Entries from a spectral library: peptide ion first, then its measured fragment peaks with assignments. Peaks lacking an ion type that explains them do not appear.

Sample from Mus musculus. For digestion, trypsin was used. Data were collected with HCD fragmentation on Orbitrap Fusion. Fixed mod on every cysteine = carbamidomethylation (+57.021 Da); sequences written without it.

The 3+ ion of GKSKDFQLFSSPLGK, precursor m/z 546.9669
101.070	84	imm(Q)
120.081	900	imm(F)
129.102	213	y(1)-18
186.123	135	b(2)
204.134	230	y(2)
235.108	227	internal FS
396.205	114	b(7)^2
401.249	131	b(4)
414.271	576	y(4)
479.770	112	y(9)-18^2
501.302	262	y(5)
516.277	321	b(5)
588.334	798	y(6)
663.350	135	b(6)
735.403	999	y(7)
791.401	393	b(7)
848.487	538	y(8)
904.494	182	b(8)
959.518	115	y(9)-17
Assignment confidence: secure

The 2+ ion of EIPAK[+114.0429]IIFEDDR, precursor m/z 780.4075
120.080	104	imm(F)
169.096	90	internal PA
175.118	179	y(1)
215.139	426	a(2)
290.146	324	y(2)
411.234	321	internal PAK[+114.0429]
524.320	271	internal IPAK[+114.0429]
575.302	99	y(8)^2
637.402	101	internal PAK[+114.0429]II
659.343	999	y(10)^2
681.288	367	y(5)
794.365	779	y(6)
907.454	710	y(7)
1149.589	346	y(8)
1220.622	209	y(9)
1317.680	507	y(10)
Assignment confidence: secure

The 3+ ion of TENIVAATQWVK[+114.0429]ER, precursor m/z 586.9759
159.091	256	imm(W)
171.112	84	internal VA
175.119	141	y(1)
200.139	326	internal NI-28
203.103	477	a(2)
228.134	231	internal NI
230.113	90	internal TQ
231.097	375	b(2)
244.093	72	internal EN
304.161	105	y(2)
327.201	109	internal NIV
345.140	272	b(3)
430.229	90	a(4)
458.226	107	b(4)
471.255	69	y(6)-18^2
471.747	71	y(6)-17^2
529.268	79	y(3)-17
546.300	561	y(3)
557.296	108	b(5)
628.336	85	b(6)
645.369	648	y(4)
699.368	64	b(7)
831.447	999	y(5)
942.480	109	y(6)-17
959.506	350	y(6)
1060.553	319	y(7)
1131.590	228	y(8)
1202.628	342	y(9)
1301.699	135	y(10)
Assignment confidence: secure

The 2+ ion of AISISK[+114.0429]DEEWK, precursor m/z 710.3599
129.102	58	y(1)-18
130.086	46	y(1)-17
147.113	101	y(1)
157.133	732	a(2)
159.092	41	imm(W)
173.128	346	internal IS-28
185.129	313	b(2)
201.123	119	internal IS
254.150	215	b(3)-18
272.160	203	b(3)
333.192	162	y(2)
367.236	42	b(4)-18
445.208	38	y(3)-17
462.234	68	y(3)
518.239	70	y(7)^2
574.250	56	y(4)-17
574.786	39	y(8)^2
591.276	127	y(4)
616.258	58	internal K[+114.0429]DEE
618.302	54	y(9)^2
706.305	210	y(5)
948.445	211	y(6)
1017.467	62	y(7)-18
1035.474	999	y(7)
1148.557	194	y(8)
1217.583	51	y(9)-18
1235.590	623	y(9)
Assignment confidence: secure

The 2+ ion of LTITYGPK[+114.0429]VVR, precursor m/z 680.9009
136.076	98	imm(Y)
175.119	75	y(1)
187.144	213	a(2)
197.128	122	b(2)-18
215.139	324	b(2)
274.187	35	y(2)
298.176	54	internal TIT-18
310.212	107	b(3)-18
316.186	32	internal TIT
356.726	64	y(5)^2
385.239	90	y(6)^2
411.261	71	b(4)-18
429.271	54	b(4)
466.767	87	y(7)^2
517.292	29	y(8)^2
712.447	300	y(5)
752.446	38	y(6)-17
769.468	902	y(6)
932.532	745	y(7)
1015.569	29	y(8)-18
1016.560	34	y(8)-17
1033.580	999	y(8)
1146.664	304	y(9)
1247.717	57	y(10)
Assignment confidence: secure